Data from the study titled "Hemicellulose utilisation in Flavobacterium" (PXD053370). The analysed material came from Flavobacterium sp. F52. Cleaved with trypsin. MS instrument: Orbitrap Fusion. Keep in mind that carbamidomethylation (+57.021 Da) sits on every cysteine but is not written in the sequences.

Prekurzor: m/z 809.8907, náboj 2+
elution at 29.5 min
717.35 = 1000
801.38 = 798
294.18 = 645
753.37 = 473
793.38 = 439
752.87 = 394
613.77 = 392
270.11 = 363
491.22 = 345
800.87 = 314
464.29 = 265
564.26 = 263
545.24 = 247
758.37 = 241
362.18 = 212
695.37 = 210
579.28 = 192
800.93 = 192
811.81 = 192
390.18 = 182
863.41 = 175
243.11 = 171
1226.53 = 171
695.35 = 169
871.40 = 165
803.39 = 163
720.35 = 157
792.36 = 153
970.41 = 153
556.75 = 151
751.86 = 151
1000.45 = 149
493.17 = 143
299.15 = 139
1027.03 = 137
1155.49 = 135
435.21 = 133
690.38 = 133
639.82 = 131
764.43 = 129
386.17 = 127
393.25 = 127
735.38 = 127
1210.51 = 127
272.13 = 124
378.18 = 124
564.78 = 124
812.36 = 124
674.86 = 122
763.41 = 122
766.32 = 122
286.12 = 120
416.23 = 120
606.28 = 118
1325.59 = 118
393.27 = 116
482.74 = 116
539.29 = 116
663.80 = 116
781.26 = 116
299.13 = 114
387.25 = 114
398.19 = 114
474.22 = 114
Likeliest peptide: NAGFTKEDYEAVFK [99%]
Modifications: none; Elemental formula: C74H107N17O24; Cleavages seen: 10 of 13; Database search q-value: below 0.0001; Source protein: Agmatine deiminase (NU08_1985, A0A444VZX3); Residues: 181-194; Observed mass: 1617.767 Da; Order not shown by the fragments: D8-E10, F13-K14
Fragment assignments: 717.35 (y_12(2+)), 801.38 (precursor-17(2+)), 294.18 (y_2), 753.37 (y_13(2+) iso1), 752.87 (y_13(2+)), 613.77 (b_11(2+)), 491.22 (b_5), 800.87 (precursor-18(2+)), 464.29 (y_4), 362.18 (a_4), 390.18 (b_4), 243.11 (b_3), 1226.53 (b_11), 871.40 (y_7), 1000.45 (y_8), 1155.49 (b_10), 393.25 (y_3), 564.78 (y_9(2+)), 1325.59 (b_12), 474.22 (internal TKED)